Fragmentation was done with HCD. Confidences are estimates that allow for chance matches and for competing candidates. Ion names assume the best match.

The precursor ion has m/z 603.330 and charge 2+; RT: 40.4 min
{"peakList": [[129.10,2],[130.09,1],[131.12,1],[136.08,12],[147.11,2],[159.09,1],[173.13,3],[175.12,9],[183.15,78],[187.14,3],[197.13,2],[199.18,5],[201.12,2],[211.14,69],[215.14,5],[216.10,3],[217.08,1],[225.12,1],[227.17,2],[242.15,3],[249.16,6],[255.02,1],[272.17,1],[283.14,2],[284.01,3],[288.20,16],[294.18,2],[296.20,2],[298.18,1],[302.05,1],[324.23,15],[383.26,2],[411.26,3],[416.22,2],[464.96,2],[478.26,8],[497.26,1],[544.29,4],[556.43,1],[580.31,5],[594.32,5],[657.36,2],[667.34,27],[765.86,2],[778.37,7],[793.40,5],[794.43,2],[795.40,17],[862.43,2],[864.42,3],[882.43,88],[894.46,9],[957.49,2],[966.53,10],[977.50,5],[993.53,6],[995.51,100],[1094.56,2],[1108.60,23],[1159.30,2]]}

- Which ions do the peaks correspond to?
  136.08	imm. Y
173.13	int(LS-28)
175.12	y1
183.15	a2
199.18	int(LL-28)
201.12	int(LS)
211.14	b2
216.10	int(SQ)
227.17	int(LL)
288.20	y2
324.23	b3
383.26	a4
411.26	b4
580.31	y4
594.32	precursor-18^2
667.34	y5
778.37	y6-17
795.40	y6
864.42	y7-18
882.43	y7
977.50	y8-18
995.51	y8
1108.60	y9

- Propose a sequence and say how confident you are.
  * PLLSQSYELR [0.99]

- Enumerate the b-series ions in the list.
  b2, b3 and b4.